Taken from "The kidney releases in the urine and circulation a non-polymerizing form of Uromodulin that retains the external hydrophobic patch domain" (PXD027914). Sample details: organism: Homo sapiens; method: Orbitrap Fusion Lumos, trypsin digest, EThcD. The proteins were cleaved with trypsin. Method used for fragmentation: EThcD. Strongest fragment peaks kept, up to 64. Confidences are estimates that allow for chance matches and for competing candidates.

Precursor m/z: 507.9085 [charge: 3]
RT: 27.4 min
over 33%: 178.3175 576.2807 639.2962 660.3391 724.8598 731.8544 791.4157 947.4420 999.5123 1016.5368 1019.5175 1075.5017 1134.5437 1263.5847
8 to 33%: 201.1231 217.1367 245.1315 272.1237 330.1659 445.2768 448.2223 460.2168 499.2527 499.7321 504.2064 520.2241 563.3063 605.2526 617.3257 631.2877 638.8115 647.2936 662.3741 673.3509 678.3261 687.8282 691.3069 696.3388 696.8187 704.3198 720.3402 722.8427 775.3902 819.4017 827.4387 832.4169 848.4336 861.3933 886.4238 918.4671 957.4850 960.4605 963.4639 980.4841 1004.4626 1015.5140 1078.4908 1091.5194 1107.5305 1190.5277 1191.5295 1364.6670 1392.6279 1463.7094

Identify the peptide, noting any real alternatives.
* MIADAGDKVTDEEK (0.99)

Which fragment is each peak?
{"201.1231": "int(VT)", "217.1367": "a2", "245.1315": "b2", "448.2223": "c4", "504.2064": "z4", "520.2241": "y4", "576.2807": "c6", "605.2526": "z5", "631.2877": "z12²⁺", "639.2962": "y12²⁺", "687.8282": "z13²⁺", "691.3069": "c7", "696.8187": "c13²⁺", "704.3198": "z6", "720.3402": "y6", "819.4017": "c8", "832.4169": "z7", "848.4336": "y7", "918.4671": "c9", "947.4420": "z8", "963.4639": "y8", "1004.4626": "z9", "1019.5175": "c10", "1075.5017": "z10", "1091.5194": "y10", "1134.5437": "c11", "1190.5277": "z11", "1191.5295": "z11+H", "1263.5847": "c12", "1392.6279": "c13"}

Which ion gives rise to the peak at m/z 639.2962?
Ion: y12²⁺. m/z: 639.2962. Corresponds to the last 12 residues (ADAGDKVTDEEK), charge 2+.